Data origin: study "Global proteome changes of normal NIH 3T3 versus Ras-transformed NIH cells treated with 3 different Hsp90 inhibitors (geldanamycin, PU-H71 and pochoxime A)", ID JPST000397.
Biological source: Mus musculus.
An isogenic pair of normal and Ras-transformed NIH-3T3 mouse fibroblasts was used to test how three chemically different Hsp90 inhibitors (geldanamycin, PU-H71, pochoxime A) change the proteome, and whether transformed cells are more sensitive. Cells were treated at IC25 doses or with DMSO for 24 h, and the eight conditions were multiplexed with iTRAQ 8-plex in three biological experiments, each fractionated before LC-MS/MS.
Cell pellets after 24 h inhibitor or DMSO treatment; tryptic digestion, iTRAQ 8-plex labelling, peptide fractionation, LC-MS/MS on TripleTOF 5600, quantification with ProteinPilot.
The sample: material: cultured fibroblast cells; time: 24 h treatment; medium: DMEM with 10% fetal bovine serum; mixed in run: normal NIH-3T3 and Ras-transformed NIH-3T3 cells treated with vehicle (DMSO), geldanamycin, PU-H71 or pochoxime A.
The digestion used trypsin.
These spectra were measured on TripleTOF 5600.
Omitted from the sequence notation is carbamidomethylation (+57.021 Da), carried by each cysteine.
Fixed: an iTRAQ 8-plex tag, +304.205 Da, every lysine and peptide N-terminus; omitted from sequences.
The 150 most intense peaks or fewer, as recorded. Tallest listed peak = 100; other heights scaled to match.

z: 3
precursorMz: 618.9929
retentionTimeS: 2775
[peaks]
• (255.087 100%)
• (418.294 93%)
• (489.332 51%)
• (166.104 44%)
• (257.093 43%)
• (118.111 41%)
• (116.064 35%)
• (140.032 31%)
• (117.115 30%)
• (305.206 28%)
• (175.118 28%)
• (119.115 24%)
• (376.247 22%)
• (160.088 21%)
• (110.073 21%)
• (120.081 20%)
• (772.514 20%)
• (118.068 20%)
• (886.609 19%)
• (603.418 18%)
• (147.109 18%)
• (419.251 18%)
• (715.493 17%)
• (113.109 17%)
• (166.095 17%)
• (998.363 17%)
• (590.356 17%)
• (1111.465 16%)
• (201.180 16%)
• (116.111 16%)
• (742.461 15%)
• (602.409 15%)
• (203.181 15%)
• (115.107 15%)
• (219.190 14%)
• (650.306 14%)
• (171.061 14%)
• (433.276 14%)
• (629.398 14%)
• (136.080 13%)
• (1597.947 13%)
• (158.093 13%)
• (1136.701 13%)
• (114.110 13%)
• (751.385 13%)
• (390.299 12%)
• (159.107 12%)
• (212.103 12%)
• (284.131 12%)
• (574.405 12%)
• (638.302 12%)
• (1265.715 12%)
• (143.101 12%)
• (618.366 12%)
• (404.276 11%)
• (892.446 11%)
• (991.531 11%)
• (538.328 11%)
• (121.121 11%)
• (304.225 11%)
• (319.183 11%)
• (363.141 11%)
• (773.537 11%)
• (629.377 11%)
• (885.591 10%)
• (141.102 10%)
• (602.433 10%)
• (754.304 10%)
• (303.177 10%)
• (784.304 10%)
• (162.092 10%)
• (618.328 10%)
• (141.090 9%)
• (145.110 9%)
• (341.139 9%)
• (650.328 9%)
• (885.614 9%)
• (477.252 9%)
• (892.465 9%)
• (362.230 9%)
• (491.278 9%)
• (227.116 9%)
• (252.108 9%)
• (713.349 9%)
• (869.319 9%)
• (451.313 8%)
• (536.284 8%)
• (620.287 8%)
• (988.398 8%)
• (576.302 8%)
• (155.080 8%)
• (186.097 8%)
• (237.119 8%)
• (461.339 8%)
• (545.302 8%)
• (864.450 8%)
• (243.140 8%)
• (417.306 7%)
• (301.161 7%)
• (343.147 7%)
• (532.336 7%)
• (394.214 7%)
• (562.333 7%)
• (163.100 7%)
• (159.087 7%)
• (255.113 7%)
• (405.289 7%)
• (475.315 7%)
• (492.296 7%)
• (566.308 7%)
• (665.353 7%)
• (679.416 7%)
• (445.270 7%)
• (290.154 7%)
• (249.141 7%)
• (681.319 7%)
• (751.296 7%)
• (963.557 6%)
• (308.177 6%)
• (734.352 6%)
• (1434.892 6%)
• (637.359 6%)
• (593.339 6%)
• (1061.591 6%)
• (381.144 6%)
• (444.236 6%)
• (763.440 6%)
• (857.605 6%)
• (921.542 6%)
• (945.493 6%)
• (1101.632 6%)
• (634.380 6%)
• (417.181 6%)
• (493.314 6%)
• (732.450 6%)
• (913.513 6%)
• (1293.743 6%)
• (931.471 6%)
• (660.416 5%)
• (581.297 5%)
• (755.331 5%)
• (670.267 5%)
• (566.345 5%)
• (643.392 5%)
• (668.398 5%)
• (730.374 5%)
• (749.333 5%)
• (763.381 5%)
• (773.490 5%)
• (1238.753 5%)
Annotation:
ion	m/z
y1 +R	175.12
y3(2+) +GS	160.09
y6 +GFD	638.30
y7 +L	751.39
y8 +I	864.45
b1 +A	376.25
b2 +C	536.28
b3 +N	650.33
b5 +LE	892.45
b6 +V	991.53
y1-NH3	158.09
y3-H2O	301.16
y4-NH3	417.18
y7-NH3	734.35
reporter ion	113.11
reporter ion	114.11
reporter ion	115.11
reporter ion	116.11
reporter ion	117.12
reporter ion	118.11
reporter ion	119.12
reporter ion	121.12
Matches:
  ACNLEVILGFDGSR, probability 90%
Molecular formula: C73[13C]7H131N22[15N]O25S
Theoretical neutral mass: 1853.9612 Da
Intensity explained: 18%
Bond coverage: 9 of 13
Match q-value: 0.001
Protein: Collagen alpha-3(VI) chain (Col6a3, E9PWQ3)
Residues: 1831-1844
Observed mass: 1853.957 Da
Order not fixed by the main ion series: L4-E5, G9-D11, G12-S13